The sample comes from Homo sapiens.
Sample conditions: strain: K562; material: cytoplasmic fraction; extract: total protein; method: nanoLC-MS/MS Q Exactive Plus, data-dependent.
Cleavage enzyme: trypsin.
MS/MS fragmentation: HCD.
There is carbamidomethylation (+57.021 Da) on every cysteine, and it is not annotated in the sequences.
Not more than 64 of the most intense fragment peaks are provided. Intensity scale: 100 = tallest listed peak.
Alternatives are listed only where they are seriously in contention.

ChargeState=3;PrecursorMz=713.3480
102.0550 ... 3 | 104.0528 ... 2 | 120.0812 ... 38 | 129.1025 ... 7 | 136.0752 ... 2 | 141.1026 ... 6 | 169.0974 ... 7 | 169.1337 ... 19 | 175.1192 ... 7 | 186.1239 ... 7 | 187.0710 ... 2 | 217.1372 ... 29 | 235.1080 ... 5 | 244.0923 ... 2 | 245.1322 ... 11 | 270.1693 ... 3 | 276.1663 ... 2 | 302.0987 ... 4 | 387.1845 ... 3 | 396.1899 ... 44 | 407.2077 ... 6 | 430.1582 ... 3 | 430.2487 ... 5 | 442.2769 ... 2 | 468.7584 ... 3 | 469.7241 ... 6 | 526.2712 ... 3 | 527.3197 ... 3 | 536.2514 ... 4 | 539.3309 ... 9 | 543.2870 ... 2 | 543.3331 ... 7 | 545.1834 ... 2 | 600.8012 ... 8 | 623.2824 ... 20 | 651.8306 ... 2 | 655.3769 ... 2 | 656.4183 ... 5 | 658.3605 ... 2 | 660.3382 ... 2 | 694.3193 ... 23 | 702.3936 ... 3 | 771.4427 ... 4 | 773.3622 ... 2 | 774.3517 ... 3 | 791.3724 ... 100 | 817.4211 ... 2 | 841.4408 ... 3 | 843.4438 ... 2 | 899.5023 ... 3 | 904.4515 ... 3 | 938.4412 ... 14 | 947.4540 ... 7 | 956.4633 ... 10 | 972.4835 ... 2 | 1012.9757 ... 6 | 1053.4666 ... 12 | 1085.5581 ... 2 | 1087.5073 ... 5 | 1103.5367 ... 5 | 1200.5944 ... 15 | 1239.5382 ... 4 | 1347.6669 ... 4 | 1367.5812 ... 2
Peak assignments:
mz,ion
102.06,immonium E
104.05,immonium M
120.08,immonium F
141.10,PA-28 internal
169.10,PA internal
175.12,y1
186.12,GK internal
187.07,GE internal
217.14,a2
244.09,DQ internal
245.13,b2
276.17,y2
302.10,GED internal
387.18,y7-18(2+)
396.19,y7(2+)
407.21,y3
430.16,DQGE internal
430.25,b4
469.72,y8(2+)
536.25,y4
543.29,b10(2+)
543.33,b5
600.80,b11(2+)
623.28,y5
656.42,b6
694.32,y6
771.44,b7
773.36,y7-18
774.35,y7-17
791.37,y7
899.50,b8
938.44,y8
947.45,y17(2+)
1012.98,y18(2+)
1053.47,y9
1085.56,b10
1200.59,b11
1239.54,y11
1347.67,b12
1367.58,y12
Call: IMGKILDQGEDFPASEMTR [confident]
Chemical formula: C91H148N24O31S2; Precursor error: +1.8 ppm; Matched intensity: 81%; Cleavages seen: 16 of 18; Protein: Endoplasmic reticulum resident protein 29 (ERP29, P30040); Protein positions: 205-223; Protein's organism: Homo sapiens; Order not shown by the fragments: G3-K4, G9-E10